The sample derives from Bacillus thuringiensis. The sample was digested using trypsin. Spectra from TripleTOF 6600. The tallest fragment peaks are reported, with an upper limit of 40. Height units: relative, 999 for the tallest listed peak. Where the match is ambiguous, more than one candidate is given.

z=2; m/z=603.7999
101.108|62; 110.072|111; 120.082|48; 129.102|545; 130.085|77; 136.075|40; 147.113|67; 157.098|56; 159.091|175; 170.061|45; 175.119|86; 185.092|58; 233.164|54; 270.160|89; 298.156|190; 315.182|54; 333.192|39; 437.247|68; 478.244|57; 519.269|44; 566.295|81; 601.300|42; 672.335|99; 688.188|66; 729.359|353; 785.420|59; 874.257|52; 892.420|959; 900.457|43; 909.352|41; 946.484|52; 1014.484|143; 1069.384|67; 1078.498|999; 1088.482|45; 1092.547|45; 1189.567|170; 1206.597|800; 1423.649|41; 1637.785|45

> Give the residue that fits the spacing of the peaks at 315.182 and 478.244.
The spacing of 163.062 matches tyrosine (Y), whose residue mass is 163.063.

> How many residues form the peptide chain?
It has 8 residues.

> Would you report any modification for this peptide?
No.

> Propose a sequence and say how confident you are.
KWYYEYVR, confident, 99%

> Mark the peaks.
y7 at 1078.498; y6 at 892.420; parent at 1206.597; y5 at 729.359; b2-17 at 298.156; W immonium at 159.091; b7-18 at 1014.484; y1 at 175.119; y4 at 566.295; y3 at 437.247; a1 at 101.108; b3 at 478.244; b2 at 315.182; Y immonium at 136.075
Likely interfering peptide: HC(+57.02)C(+57.02)DDWWK (2+), giving y1 at 147.113; y2 at 333.192; y3 at 519.269; b6 at 874.257; y6 at 909.352; y7 at 1069.384